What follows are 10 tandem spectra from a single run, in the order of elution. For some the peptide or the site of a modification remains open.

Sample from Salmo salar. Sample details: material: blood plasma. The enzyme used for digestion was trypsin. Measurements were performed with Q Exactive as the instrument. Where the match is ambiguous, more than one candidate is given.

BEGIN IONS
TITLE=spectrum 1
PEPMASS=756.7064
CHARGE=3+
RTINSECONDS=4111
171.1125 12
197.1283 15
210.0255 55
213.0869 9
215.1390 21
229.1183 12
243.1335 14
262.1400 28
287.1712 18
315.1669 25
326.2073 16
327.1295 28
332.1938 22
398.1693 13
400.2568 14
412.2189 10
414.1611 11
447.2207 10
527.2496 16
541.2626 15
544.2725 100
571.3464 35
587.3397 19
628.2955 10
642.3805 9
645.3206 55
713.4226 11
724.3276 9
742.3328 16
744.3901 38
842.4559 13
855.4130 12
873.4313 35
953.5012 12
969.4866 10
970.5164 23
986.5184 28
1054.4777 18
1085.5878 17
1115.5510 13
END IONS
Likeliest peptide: ITNPDNSPASGVEIEVTPDNAK, 0.99
Fragment annotation: {"544.27": "y5+", "645.32": "y6+", "744.39": "y7+", "873.43": "y8+", "327.13": "NPD internal", "986.52": "y9+", "315.17": "y3-NH3+", "332.19": "y3+", "215.14": "b2+", "1054.48": "b11+", "527.25": "y5-NH3+", "742.33": "b7+", "197.13": "b2-H2O+", "541.26": "b5+", "243.13": "EI internal", "1115.55": "y10+", "398.17": "PDNA internal", "229.12": "VE internal", "855.41": "y8-H2O+", "414.16": "PDNS internal", "447.22": "y4+", "628.30": "y6-NH3+", "969.49": "y9-NH3+", "412.22": "PASGV internal", "724.33": "b7-H2O+", "213.09": "PD internal"}

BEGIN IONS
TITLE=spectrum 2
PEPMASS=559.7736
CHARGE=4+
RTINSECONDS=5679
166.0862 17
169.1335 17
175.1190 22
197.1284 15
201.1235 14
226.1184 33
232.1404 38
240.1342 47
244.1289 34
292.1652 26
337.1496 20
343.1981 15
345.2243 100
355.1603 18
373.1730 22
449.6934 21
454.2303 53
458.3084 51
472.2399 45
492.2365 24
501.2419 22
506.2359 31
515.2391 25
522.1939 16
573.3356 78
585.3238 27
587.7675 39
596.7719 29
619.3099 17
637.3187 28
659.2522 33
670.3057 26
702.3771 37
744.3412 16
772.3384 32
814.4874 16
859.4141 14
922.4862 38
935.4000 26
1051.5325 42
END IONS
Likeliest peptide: EKPGDHDHIYFFLEDKVF, 0.90
Fragment annotation: {"240.13": "b2-H2O+", "472.24": "EDKV internal", "587.77": "b10-H2O++", "659.25": "PGDHDH internal", "506.24": "b9-H2O++", "596.77": "b10++", "637.32": "y5+", "670.31": "b11++", "515.24": "b9++", "373.17": "EDK internal", "449.69": "b8-H2O++", "355.16": "EDK-H2O internal", "166.09": "y1+", "619.31": "y5-H2O+", "522.19": "PGDHD internal", "197.13": "y3++", "343.20": "DKV internal"}

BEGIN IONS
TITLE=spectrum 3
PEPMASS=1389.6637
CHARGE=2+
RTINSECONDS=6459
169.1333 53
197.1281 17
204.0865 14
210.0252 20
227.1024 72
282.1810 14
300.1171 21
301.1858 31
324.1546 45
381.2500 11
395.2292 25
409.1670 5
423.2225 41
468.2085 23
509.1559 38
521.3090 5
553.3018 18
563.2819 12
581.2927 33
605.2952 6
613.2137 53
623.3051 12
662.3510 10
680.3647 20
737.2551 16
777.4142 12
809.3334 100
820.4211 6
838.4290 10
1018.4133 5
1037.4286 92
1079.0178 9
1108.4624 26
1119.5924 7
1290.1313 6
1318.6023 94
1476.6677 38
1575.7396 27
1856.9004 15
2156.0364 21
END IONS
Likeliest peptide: NLGNSC[+57.0215]YLN[+0.9840]SVM[+15.9949]QVLFTVPDFQSK, 0.25
Fragment annotation: {"809.33": "b7+", "1037.43": "b9+", "1856.90": "y16+", "820.42": "y7+"}

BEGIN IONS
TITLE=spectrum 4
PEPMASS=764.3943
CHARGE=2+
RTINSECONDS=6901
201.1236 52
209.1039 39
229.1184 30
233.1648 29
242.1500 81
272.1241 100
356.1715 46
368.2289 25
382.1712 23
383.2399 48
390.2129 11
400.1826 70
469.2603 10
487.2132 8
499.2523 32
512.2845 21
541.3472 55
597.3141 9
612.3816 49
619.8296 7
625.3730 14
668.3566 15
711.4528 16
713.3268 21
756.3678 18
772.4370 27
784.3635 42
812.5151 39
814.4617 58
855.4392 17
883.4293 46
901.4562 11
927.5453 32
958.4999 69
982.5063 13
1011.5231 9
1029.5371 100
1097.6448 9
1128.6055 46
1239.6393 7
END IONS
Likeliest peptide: [+43.0058]-DLQVAGEFLEHVK, 0.55
Fragment annotation: {"1029.54": "y9+", "272.12": "b2+", "242.15": "LQ internal", "400.18": "b3+", "958.50": "y8+", "383.24": "y3+", "1128.61": "y10+", "499.25": "b4+", "772.44": "y6+", "382.17": "b3-H2O+", "512.28": "y4+", "625.37": "y5+", "1011.52": "y9-H2O+", "1239.64": "y11-NH3+", "619.83": "y11-H2O++"}

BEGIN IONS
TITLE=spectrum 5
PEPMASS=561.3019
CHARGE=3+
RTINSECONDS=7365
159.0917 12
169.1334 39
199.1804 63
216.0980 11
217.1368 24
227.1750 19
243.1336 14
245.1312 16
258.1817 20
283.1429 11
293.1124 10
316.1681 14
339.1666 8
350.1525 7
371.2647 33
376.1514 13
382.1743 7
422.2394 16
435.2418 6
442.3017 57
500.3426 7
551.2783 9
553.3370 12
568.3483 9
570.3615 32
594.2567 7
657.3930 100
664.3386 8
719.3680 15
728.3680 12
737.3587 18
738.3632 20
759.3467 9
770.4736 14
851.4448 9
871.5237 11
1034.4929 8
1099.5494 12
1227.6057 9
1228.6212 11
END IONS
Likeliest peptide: IIEVQNLIWEFQK plus a sodium ion in place of a proton (+21.982 Da), site not determined, 0.40
Fragment annotation: {"199.18": "a2+", "227.18": "b2+", "422.24": "y3+", "719.37": "y11-H2O++", "159.09": "imm. W", "728.37": "y11++", "1099.55": "y8+", "1227.61": "y9+", "759.35": "y5+"}

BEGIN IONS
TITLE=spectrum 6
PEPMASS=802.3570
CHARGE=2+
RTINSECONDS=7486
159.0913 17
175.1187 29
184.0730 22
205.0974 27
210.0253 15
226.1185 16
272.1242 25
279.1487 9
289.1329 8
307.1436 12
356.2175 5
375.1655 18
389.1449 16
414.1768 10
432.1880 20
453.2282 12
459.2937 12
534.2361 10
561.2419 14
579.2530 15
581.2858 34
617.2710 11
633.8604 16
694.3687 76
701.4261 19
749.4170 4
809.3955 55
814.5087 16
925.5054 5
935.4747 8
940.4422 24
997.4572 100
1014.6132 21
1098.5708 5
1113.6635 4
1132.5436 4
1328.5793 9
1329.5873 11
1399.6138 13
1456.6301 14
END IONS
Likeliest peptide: FGAD[-18.0106]SFGMDLGAFMR, 0.75; alternatively FGADS[-18.0106]FGMDLGAFMR, 0.10
The fragments leave the site open.
Fragment annotation for the leading candidate: {"997.46": "y9+", "694.37": "y6+", "809.40": "y7+", "581.29": "y5+", "175.12": "y1+", "205.10": "b2+", "940.44": "y8+", "389.14": "D[-18.0106]SFG internal", "1456.63": "y14+", "1399.61": "y13+", "453.23": "y3+", "1329.59": "y12+ iso1", "1328.58": "y12+", "289.13": "y2-NH3+"}

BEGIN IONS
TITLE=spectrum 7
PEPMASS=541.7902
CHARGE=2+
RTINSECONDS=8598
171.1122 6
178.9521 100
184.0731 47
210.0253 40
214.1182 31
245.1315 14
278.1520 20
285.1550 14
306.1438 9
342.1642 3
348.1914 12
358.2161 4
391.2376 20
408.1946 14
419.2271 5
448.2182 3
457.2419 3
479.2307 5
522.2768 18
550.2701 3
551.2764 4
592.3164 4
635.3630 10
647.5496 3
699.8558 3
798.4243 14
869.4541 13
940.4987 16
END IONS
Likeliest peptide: [+43.0058]-VAAYLMLMK, 0.85
Fragment annotation: {"214.12": "b2+", "391.24": "y3+", "278.15": "y2+", "522.28": "y4+", "940.50": "y8+", "285.16": "b3+", "408.19": "YLM internal", "798.42": "y6+", "869.45": "y7+", "348.19": "AYL internal", "635.36": "y5+", "306.14": "AAY internal", "419.23": "AAYL internal", "479.23": "AYLM internal", "358.22": "LML internal", "448.22": "b4+"}

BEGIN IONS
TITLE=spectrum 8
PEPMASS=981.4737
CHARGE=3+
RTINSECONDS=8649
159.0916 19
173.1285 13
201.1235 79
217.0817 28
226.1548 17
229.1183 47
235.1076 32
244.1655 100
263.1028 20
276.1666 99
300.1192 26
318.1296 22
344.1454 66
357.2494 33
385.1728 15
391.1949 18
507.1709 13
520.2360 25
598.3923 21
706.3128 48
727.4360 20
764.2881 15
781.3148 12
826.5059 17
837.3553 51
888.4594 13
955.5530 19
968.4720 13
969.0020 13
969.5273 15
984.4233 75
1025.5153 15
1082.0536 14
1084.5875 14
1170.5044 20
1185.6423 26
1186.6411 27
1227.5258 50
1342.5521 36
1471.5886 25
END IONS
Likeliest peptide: TDTYNWLLC[+57.0215]PTGEALTEEVELQLPK plus a sodium ion in place of a proton (+21.982 Da), site not determined, 0.90
Fragment annotation: {"244.17": "y2+", "357.25": "y3+", "217.08": "b2+", "1186.64": "y10+ iso1", "1185.64": "y10+", "300.12": "b3-H2O+", "318.13": "b3+", "598.39": "y5+", "727.44": "y6+", "159.09": "imm. W", "955.55": "y8+", "226.15": "y2-H2O+", "826.51": "y7+", "764.29": "b6-NH3+", "1084.59": "y9+", "888.46": "y16++", "968.47": "y17++", "781.31": "b6+"}

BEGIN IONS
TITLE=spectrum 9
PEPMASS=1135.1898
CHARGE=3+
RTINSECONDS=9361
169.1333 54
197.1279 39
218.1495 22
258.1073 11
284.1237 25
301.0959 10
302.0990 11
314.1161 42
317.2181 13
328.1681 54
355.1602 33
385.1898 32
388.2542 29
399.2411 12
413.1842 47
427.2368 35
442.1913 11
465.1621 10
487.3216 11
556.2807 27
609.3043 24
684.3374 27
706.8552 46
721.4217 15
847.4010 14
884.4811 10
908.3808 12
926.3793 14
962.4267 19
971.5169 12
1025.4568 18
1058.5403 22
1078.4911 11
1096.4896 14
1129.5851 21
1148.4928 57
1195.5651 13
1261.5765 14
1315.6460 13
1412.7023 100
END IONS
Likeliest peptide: C[+39.9949]GLVPVMVEQYDADLC[+57.0215]SAPGEASSYYAVAVAK, 0.40
Fragment annotation: {"1412.70": "y14+", "169.13": "VP-CO internal", "328.17": "PVM internal", "413.18": "b4+", "706.86": "y14++", "314.12": "b3+", "197.13": "VP internal", "427.24": "VPVM internal", "355.16": "APGE internal", "385.19": "a4+", "388.25": "y4+", "556.28": "PVMVE internal", "684.34": "PVMVEQ internal", "284.12": "PGE internal", "609.30": "b6+", "1058.54": "y10+", "218.15": "y2+", "1129.59": "y11+", "721.42": "y7+", "1315.65": "y13+", "317.22": "y3+", "971.52": "y9+", "258.11": "EQ internal", "487.32": "y5+", "302.10": "DAD internal", "442.19": "PGEAS internal", "884.48": "y8+", "465.16": "YDAD internal"}

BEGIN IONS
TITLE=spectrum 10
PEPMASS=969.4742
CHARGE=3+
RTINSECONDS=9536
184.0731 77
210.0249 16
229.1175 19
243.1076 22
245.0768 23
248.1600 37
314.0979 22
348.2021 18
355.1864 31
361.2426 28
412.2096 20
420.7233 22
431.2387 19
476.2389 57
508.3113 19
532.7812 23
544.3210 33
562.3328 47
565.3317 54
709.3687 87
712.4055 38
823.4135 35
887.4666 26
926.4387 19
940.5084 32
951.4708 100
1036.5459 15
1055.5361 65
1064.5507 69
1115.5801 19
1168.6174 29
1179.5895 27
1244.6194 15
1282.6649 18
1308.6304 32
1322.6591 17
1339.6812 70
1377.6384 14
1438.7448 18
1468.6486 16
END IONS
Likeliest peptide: unknown